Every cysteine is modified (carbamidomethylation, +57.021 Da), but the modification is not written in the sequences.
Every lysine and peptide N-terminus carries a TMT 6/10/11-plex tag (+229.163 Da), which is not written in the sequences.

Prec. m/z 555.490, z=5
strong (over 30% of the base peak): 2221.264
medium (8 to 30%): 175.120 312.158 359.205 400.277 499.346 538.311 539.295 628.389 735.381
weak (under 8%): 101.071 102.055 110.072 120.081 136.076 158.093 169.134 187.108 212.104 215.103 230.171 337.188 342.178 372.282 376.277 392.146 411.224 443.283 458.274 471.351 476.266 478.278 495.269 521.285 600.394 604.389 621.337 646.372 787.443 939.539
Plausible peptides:
1. GLVEPVDVVDNADGTQTVNYVPSR, 90%
Formula: C117[13C]4H194N31[15N]O42
Bonds covered: 9 of 23
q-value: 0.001
From protein: Filamin-A (FLNA, P21333)
Organism: Homo sapiens
Measured neutral mass: 2772.414 Da
Assignments: 101.071 (imm Q), 102.055 (imm E), 136.076 (imm Y), 158.093 (y1-NH3), 175.120 (y1), 230.171 (intact tag), 312.158 (internal PVD), 342.178 (y3-NH3), 359.205 (y3), 372.282 (a2), 400.277 (b2), 411.224 (internal PVDV), 458.274 (y4), 471.351 (a3), 499.346 (b3), 600.394 (a4), 621.337 (y5), 628.389 (b4), 735.381 (y6), 939.539 (b7)

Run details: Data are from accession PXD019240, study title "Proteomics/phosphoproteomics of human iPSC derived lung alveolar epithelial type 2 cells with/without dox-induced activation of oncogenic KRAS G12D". Organism of origin: Homo sapiens. Experimental condition: strain: iPSC line with NKX2-1 GFP and SFTPC tdTomato reporters; material: iPSC-derived alveolar epithelial type 2 cells; genotype: doxycycline-inducible KRAS G12D in AAVS1; extract: whole proteome; tmt mix: doxycycline vs vehicle. Peptides were produced with trypsin as the protease. Note that the instrument was Q Exactive HF-X. Fragment peaks have been charge-reduced to 1+ wherever their charge could be determined.